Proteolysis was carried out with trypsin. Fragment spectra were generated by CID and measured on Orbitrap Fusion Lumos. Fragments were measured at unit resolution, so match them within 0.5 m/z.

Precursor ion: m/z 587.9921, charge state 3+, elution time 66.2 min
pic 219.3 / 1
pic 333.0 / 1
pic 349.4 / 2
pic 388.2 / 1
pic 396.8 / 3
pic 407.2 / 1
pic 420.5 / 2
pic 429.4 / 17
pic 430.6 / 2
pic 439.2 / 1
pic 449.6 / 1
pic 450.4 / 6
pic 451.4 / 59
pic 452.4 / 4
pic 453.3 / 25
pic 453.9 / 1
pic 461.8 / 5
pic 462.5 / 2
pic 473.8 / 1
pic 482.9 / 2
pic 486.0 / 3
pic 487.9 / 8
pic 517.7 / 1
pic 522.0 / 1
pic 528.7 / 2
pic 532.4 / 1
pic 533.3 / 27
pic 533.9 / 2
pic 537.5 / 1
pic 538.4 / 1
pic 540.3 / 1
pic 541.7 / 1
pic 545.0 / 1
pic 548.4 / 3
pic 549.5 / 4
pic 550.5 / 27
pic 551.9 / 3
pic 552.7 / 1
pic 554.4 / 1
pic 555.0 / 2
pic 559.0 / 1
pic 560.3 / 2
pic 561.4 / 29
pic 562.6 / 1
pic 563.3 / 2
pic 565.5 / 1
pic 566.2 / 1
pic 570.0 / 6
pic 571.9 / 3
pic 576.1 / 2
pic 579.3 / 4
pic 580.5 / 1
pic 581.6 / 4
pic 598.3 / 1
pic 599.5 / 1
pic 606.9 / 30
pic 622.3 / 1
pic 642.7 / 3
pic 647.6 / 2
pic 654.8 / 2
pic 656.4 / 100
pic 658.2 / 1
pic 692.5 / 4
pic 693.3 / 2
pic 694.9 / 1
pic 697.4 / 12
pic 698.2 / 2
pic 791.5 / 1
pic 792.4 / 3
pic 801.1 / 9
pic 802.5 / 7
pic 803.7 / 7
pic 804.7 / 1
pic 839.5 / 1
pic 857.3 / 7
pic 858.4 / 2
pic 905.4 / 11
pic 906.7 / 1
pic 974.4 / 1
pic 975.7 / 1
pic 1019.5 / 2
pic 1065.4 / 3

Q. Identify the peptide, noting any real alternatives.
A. [+304.2071]-QAC[+57.0215]QIC[+57.0215]FVK[+304.2071]
Chance of being right: 99%

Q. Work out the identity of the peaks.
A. [(396.8, "b4^2"), (429.4, "y4^2"), (451.4, "y1"), (452.4, "y1 13C"), (453.3, "b5^2"), (486.0, "y5^2"), (533.3, "b6^2 or y2-NH3"), (550.5, "y2"), (606.9, "b7^2"), (656.4, "b8^2"), (697.4, "y3"), (698.2, "y3 13C"), (792.4, "b4"), (857.3, "y4"), (858.4, "y4 13C"), (905.4, "b5"), (1065.4, "b6")]

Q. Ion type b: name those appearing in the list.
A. b4, b5, b6, b7 and b8.

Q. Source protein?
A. Zinc finger CCCH domain-containing protein 7A (ZC3H7A, Q8IWR0), residues 444 to 452.